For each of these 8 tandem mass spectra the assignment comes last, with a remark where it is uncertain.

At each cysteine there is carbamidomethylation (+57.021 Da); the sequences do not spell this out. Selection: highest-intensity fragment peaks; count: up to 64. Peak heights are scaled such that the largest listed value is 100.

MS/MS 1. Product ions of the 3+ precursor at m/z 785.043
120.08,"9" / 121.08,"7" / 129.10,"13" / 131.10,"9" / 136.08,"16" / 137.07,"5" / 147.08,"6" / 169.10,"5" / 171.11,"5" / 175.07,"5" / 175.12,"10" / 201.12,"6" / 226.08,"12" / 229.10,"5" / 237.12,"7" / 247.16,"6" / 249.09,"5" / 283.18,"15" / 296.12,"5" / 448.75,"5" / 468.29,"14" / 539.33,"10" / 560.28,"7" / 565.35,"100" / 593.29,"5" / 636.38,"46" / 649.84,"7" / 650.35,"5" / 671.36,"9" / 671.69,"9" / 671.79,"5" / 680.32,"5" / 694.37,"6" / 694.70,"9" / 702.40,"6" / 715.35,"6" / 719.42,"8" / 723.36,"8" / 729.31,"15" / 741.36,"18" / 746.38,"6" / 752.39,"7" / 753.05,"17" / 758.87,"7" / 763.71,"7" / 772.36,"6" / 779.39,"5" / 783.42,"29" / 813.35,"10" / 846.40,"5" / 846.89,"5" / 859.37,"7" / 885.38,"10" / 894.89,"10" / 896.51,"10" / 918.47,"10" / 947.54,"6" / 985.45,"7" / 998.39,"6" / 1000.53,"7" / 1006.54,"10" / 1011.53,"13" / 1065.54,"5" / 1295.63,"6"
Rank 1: not identified

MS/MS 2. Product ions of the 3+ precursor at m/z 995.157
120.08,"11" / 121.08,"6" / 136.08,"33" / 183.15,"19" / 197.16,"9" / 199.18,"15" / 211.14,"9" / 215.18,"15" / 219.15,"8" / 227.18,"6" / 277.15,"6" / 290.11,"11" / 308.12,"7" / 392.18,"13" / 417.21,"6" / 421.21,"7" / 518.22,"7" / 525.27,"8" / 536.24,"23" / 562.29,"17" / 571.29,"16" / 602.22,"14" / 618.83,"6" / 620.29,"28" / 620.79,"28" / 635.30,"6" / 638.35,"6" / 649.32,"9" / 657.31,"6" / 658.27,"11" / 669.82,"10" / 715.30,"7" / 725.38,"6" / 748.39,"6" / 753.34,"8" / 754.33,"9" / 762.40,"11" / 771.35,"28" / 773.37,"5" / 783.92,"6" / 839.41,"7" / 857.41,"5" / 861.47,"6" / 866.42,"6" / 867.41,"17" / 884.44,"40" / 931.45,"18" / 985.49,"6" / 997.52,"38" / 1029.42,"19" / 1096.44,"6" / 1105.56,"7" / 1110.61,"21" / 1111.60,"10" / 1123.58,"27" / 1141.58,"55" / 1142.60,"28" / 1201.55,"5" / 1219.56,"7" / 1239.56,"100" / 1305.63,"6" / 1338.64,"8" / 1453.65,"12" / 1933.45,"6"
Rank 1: LINDDEALLIGSYLDVPIGQEISSS(ph)GGK
ID confidence: 0.50
Competing matches: LINDDEALLIGSYLDVPIGQEISS(ph)SGGK - 0.45; LINDDEALLIGSYLDVPIGQEIS(ph)SSGGK - 0.05
Explained peaks for the first candidate:
mz,ion
136.08,imm Y
183.15,PI-CO internal
199.18,a2
211.14,PI internal
227.18,b2
277.15,YL internal
290.11,GSY-H2O internal
308.12,GSY internal
392.18,YLD internal
417.21,y5-H3PO4
421.21,IGSY internal
525.27,PIGQE internal
602.22,y6
620.29,y12²⁺
620.79,y12²⁺ isotope
638.35,PIGQEI internal
669.82,y13²⁺
715.30,y7
753.34,b7-H2O
754.33,b7-NH3
771.35,b7
866.42,b8-H2O
867.41,b8-NH3
884.44,b8
931.45,y10-H3PO4
997.52,b9
1029.42,y10
1110.61,b10
1111.60,b10 isotope
1141.58,y12-H3PO4
1142.60,y12-H3PO4 isotope
1239.56,y12
1338.64,y13
1453.65,y14

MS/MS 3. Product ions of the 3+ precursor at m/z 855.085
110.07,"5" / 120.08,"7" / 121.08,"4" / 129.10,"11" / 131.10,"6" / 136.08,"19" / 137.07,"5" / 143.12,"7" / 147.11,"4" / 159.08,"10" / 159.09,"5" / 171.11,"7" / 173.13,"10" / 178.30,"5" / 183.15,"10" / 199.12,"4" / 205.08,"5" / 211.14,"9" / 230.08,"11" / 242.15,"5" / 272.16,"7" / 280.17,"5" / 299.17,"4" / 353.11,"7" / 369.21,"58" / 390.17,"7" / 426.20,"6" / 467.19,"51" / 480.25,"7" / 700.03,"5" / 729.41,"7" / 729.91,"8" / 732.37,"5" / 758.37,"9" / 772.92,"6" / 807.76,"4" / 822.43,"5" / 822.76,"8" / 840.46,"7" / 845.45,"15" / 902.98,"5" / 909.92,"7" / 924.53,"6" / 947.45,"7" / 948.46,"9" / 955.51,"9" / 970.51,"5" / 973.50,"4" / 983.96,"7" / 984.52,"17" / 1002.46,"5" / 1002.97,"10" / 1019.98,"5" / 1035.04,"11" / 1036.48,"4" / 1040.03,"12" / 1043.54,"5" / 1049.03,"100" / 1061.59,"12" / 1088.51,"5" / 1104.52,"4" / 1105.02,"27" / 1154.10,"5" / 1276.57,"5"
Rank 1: unknown

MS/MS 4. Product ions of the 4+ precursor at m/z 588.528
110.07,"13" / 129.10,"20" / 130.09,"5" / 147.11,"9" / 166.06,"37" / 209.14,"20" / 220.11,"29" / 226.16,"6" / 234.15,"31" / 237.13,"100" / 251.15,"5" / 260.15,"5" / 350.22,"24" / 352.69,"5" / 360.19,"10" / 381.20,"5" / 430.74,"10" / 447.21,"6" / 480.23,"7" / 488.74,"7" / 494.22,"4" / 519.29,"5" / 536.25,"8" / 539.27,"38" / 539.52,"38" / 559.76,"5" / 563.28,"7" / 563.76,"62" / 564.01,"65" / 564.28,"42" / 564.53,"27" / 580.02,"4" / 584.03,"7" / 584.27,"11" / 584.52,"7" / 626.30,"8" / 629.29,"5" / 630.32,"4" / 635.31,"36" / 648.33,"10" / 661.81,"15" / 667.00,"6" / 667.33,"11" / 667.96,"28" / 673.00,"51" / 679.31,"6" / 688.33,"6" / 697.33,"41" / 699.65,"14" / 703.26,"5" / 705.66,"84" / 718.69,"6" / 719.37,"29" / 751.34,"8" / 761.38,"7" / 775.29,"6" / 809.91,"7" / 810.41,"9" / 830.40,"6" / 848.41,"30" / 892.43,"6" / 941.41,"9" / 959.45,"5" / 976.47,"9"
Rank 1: VHLSES(ph)PKAASSTQEAERESK
ID confidence: 0.75
Competing matches: VHLS(ph)ESPKAASSTQEAERESK - 0.20
Explained peaks for the first candidate:
mz,ion
110.07,imm H
129.10,y1-H2O
130.09,y1-NH3
147.11,y1
209.14,a2
226.16,PK internal
234.15,y2
237.13,b2
251.15,HL internal
260.15,y4²⁺
350.22,b3
360.19,y6²⁺
430.74,b8-H3PO4²⁺
480.23,y8-NH3²⁺
488.74,y8²⁺
519.29,y4
539.27,y9²⁺
563.76,y20⁴⁺
564.01,y20⁴⁺ isotope
584.03,prec-H2O⁴⁺
584.27,prec-NH3⁴⁺
584.52,prec-NH3⁴⁺ isotope
626.30,y11²⁺
630.32,y5-H2O
635.31,b6-H3PO4
648.33,y5
661.81,y12²⁺
667.96,y18³⁺
679.31,b13-H2O²⁺
697.33,y13²⁺
705.66,y19³⁺
719.37,y6
751.34,y20³⁺
761.38,y14²⁺
809.91,y15²⁺
810.41,y15²⁺ isotope
830.40,y7-H2O
848.41,y7
941.41,b8-NH3
959.45,y8-NH3
976.47,y8

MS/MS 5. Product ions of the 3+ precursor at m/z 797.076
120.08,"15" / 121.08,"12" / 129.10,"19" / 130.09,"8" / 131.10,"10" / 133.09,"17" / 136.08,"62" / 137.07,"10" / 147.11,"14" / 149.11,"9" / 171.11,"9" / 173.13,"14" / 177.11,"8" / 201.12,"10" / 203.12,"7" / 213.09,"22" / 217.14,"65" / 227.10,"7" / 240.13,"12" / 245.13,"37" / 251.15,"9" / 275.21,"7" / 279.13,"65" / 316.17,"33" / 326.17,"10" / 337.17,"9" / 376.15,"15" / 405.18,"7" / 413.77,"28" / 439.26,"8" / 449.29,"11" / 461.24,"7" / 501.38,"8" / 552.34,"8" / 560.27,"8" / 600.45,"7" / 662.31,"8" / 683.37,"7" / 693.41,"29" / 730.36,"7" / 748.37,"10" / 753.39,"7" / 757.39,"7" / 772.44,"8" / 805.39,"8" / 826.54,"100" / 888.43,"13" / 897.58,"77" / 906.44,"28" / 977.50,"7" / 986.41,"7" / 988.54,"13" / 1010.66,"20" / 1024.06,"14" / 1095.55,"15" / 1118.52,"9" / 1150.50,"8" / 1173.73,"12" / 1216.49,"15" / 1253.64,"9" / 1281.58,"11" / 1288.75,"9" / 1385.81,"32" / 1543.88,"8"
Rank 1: MLAYS(ph)TVGTPDYIAPEVLLKK
ID confidence: 0.60
Competing matches: MLAYST(ph)VGTPDYIAPEVLLKK - 0.35
Explained peaks for the first candidate:
mz,ion
129.10,y1-H2O
130.09,y1-NH3
136.08,imm Y
147.11,y1
173.13,TV-CO internal
201.12,TV internal
213.09,PD internal
217.14,a2
227.10,PE internal
245.13,b2
275.21,y2
316.17,b3
326.17,PEV internal
376.15,PDY internal
413.77,y7²⁺
439.26,PEVL internal
449.29,y8²⁺
501.38,y4
552.34,PEVLL internal
560.27,PDYIA internal
600.45,y5
693.41,y12²⁺
748.37,b7-H3PO4
753.39,y20³⁺
772.44,y14²⁺
805.39,b8-H3PO4
826.54,y7
897.58,y8
906.44,b9-H3PO4
986.41,b9-H2O
988.54,y18-H3PO4²⁺
1010.66,y9
1024.06,y19-H3PO4²⁺
1118.52,b11-H3PO4
1173.73,y10
1216.49,b11
1281.58,b12-H3PO4
1288.75,y11
1385.81,y12
1543.88,y14

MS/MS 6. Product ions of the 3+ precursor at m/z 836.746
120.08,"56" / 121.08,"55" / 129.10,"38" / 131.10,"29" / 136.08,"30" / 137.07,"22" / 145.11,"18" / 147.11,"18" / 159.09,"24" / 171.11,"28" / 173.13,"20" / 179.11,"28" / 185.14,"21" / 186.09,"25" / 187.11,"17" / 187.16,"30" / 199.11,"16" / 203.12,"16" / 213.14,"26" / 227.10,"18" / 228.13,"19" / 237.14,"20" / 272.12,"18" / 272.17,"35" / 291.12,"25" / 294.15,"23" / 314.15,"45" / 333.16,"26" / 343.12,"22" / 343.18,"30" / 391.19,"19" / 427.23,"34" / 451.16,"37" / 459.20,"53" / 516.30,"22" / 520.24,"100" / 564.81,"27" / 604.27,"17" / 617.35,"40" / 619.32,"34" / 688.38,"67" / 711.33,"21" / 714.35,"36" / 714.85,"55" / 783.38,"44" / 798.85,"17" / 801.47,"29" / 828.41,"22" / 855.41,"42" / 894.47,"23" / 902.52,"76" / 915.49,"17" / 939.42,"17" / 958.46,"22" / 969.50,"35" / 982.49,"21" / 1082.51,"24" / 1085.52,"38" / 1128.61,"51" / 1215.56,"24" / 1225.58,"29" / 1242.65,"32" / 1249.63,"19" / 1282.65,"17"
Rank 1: GQQIFES(ph)PISVNPETIATMLPR
ID confidence: 0.90
Competing matches: GQQIFESPIS(ph)VNPETIATMLPR - 0.10
Explained peaks for the first candidate:
mz,ion
120.08,imm F
186.09,b2
272.17,y2
314.15,b3
427.23,b4
516.30,y4
564.81,y10²⁺
617.35,y5
688.38,y6
801.47,y7
902.52,y8
982.49,b9-H3PO4
1128.61,y10
1242.65,y11
1282.65,b12-H3PO4

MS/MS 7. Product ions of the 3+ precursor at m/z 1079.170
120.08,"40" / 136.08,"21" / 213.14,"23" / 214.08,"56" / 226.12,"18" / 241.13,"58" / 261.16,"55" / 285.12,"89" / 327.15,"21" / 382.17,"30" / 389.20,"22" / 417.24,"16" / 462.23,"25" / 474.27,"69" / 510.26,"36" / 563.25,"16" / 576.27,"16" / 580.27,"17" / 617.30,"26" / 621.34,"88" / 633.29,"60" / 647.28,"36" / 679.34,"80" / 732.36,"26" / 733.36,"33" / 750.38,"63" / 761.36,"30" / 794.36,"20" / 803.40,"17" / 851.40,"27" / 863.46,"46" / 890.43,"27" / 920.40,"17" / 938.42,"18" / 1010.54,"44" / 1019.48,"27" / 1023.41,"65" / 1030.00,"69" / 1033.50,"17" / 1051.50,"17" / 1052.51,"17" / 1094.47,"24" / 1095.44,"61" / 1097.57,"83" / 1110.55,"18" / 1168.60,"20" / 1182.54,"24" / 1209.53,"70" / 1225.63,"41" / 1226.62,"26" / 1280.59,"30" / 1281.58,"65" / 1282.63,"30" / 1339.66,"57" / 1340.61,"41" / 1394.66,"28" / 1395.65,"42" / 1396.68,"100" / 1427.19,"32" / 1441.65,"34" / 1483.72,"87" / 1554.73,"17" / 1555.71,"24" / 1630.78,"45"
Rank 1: SGS(ph)APPTVDGSLSAAGGLFSGGGGASFLEFGGVNK
ID confidence: 0.50
Competing matches: S(ph)GSAPPTVDGSLSAAGGLFSGGGGASFLEFGGVNK - 0.45
Explained peaks for the first candidate:
mz,ion
120.08,imm F
214.08,b3-H3PO4
261.16,y2
285.12,b4-H3PO4
382.17,b5-H3PO4
417.24,y4
474.27,y5
510.26,PPTVD internal
580.27,b7-H3PO4
621.34,y6
679.34,b8-H3PO4
732.36,y7-H2O
733.36,y7-NH3
750.38,y7
794.36,b9-H3PO4
851.40,b10-H3PO4
863.46,y8
938.42,b11-H3PO4
1010.54,y9
1051.50,b12-H3PO4
1052.51,b12-H3PO4 isotope
1097.57,y10
1168.60,y11
1225.63,y12
1226.62,y12 isotope
1280.59,b15-H3PO4
1282.63,y13
1339.66,y14
1394.66,b17-H3PO4
1395.65,b17-H3PO4 isotope
1396.68,y15
1427.19,y31²⁺
1483.72,y16
1630.78,y17

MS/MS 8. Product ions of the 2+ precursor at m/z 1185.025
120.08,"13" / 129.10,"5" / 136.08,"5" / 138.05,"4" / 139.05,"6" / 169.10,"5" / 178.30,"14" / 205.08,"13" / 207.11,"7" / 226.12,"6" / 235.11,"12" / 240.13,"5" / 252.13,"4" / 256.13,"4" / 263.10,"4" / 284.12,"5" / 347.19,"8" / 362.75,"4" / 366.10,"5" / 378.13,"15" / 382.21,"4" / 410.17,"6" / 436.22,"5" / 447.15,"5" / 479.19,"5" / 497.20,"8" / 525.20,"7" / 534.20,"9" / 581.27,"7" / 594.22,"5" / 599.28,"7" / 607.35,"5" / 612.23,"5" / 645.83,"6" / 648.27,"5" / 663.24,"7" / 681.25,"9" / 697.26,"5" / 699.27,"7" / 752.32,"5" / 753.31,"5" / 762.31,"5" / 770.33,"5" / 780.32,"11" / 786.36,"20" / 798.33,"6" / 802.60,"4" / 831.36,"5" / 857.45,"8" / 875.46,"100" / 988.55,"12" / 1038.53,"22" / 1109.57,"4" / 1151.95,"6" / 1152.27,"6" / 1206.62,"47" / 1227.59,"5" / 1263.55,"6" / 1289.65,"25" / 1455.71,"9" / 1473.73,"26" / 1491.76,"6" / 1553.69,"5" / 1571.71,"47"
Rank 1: SFFDDSVPST(ph)PAYPGNLFAEK
ID confidence: 0.95
Competing matches: SFFDDSVPS(ph)TPAYPGNLFAEK - 0.05
Explained peaks for the first candidate:
mz,ion
120.08,imm F
129.10,y1-H2O
136.08,imm Y
169.10,PA internal
207.11,a2
235.11,b2
263.10,FD internal
347.19,y3
366.10,PST(ph) internal
378.13,FDD internal
382.21,PGNL internal
410.17,FFD internal
479.19,b4-H2O
497.20,b4
525.20,FFDD internal
534.20,PST(ph)PA internal
594.22,b5-H2O
607.35,y5
612.23,b5
681.25,b6-H2O
697.26,PST(ph)PAY internal
699.27,b6
770.33,a7
780.32,b7-H2O
786.36,y14²⁺
798.33,b7
857.45,y8-H2O
875.46,y8
1038.53,y9
1109.57,y10
1206.62,y11
1289.65,y12-H3PO4
1473.73,y14-H3PO4
1553.69,y14-H2O
1571.71,y14

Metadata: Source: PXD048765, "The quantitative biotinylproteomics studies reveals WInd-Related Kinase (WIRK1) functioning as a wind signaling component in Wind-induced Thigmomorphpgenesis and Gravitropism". This sample is of Arabidopsis thaliana origin. Mass spectrometer used: Orbitrap Fusion Lumos.